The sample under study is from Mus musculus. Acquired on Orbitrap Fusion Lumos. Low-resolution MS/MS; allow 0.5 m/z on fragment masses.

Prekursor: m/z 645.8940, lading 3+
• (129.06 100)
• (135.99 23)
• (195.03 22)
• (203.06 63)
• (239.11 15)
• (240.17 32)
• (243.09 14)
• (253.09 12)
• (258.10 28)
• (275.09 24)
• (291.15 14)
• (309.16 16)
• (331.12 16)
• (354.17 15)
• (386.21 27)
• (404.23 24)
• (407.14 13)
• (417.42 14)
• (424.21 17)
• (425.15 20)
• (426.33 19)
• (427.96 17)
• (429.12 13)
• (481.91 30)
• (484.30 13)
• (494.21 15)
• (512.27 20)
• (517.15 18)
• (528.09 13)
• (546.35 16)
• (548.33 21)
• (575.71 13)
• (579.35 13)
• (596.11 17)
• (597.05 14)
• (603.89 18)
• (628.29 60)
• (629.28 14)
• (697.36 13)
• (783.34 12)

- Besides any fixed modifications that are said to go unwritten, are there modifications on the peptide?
  Yes, this peptide has phosphorylation on S16.

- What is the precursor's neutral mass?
  Using (m/z − 1.00728) × 3, the mass is 1934.660 Da.

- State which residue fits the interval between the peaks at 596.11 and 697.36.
  Between the peaks lies a gap of 101.25, matching threonine (T), for which the residue mass is 101.05.

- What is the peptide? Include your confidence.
  NGHDGDTHQEDDGEKS[Phospho]D, 99%

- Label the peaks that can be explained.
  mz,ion
309.16,b3
424.21,b4
596.11,b6
697.36,b7
481.91,b9²⁺
546.35,b10²⁺
603.89,b11²⁺
203.06,y2-H3PO4
331.12,y3-H3PO4
517.15,y5-H3PO4
291.15,b3-H2O
407.14,b4-NH3

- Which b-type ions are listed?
  b3, b4, b6, b7, b9, b10 and b11.